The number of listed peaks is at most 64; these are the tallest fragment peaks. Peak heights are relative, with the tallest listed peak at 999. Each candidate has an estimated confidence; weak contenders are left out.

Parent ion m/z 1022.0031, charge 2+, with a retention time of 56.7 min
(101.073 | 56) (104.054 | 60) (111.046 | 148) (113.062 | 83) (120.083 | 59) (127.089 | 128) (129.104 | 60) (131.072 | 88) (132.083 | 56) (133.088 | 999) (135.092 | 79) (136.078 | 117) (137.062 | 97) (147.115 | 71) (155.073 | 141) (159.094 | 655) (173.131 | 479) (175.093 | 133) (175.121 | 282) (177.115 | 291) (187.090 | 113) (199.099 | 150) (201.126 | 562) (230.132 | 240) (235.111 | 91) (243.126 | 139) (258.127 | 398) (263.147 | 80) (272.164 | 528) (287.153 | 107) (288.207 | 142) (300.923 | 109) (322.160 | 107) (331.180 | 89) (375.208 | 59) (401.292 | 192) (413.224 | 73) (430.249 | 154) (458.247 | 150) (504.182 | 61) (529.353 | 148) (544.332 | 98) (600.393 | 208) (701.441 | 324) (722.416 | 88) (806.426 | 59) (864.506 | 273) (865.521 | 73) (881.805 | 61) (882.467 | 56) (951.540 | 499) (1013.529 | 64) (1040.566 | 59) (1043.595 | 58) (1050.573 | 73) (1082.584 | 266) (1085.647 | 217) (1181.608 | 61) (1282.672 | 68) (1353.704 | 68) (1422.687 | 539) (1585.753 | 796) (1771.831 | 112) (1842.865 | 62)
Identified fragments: 175.121 (y1 +R) | 288.207 (y2 +I) | 401.292 (y3 +L) | 529.353 (y4 +Q) | 600.393 (y5 +A) | 701.441 (y6 +T) | 864.506 (y7 +Y) | 951.540 (y8 +S) | 1082.584 (y9 +M) | 1422.687 (y12 +D(-18.01)NE) | 1585.753 (y13 +Y) | 1771.831 (y14 +W) | 1842.865 (y15 +A) | 201.126 (b2 +TV) | 272.164 (b3 +A) | 458.247 (b4 +W) | 173.131 (a2) | 430.249 (a4) | 230.132 (int. AW-CO) | 258.127 (int. AW) | 504.182 (int. YD(-18.01)NE) | 101.073 (imm(Q)) | 104.054 (imm(M)) | 136.078 (imm(Y)) | 159.094 (imm(W))
Best candidate: TVAWYD(-18.01)NEMSYTAQLIR
Match confidence: low
Other possibilities: TVAWYDNE(-18.01)MSYTAQLIR - very low
The fragments leave the site open.
Protein: Glyceraldehyde-3-phosphate dehydrogenase (gap, A0A2R7ZY66) | Residues: 309-325 | Species: Carnobacterium divergens | Observed mass: 2041.992 Da

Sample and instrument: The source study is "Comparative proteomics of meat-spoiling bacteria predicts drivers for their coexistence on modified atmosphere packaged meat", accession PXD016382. The sample: material: bacterial cells; medium: meat simulation medium; time: exponential growth phase. The proteins underwent trypsin digestion. MS2 spectra: HCD, acquired on Q Exactive HF-X.